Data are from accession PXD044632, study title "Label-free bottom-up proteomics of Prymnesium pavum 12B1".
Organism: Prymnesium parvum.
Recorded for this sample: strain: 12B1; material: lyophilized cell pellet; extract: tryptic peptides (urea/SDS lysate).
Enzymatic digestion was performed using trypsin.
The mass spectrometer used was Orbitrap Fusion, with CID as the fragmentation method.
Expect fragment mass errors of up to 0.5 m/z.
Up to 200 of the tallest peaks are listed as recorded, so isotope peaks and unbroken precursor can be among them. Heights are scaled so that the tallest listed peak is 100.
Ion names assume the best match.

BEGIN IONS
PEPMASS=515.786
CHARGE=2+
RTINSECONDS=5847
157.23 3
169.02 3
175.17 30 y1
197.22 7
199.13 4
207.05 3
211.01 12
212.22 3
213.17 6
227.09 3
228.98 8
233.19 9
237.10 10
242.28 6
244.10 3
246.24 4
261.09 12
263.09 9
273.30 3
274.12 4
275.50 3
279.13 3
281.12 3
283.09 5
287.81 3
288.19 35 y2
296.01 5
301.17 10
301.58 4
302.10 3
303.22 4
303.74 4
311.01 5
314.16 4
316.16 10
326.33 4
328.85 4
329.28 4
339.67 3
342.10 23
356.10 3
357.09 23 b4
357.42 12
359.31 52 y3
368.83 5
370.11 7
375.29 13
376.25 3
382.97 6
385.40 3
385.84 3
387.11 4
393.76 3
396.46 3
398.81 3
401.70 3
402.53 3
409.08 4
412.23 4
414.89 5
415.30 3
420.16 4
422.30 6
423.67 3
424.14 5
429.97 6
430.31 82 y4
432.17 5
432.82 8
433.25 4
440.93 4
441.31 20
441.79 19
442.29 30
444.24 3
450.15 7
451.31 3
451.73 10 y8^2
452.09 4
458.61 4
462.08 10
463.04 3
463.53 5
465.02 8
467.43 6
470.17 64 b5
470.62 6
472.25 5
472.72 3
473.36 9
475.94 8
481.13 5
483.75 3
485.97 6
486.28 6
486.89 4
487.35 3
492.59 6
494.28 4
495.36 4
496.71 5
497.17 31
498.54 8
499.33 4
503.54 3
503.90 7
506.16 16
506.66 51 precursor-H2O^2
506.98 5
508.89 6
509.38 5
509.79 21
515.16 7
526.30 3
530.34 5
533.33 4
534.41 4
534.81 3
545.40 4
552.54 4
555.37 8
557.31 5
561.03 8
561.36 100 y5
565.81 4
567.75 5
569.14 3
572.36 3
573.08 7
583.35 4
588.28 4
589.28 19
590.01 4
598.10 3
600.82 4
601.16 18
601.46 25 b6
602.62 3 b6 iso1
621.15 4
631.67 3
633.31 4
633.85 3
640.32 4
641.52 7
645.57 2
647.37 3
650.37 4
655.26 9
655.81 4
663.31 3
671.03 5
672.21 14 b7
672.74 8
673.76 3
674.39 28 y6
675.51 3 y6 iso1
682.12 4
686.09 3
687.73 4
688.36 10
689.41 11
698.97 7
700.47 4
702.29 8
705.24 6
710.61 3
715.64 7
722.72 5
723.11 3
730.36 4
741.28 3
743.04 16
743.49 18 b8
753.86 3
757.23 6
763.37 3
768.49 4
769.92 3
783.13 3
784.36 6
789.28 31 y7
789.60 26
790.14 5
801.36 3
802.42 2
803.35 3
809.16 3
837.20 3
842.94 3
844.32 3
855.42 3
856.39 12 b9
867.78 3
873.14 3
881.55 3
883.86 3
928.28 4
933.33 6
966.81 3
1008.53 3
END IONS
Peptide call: AGIDLMAALR, probability 99%
Mods: none
Bond coverage: 8 of 9
Species: Prymnesium parvum
Order not shown by the fragments: A1-G2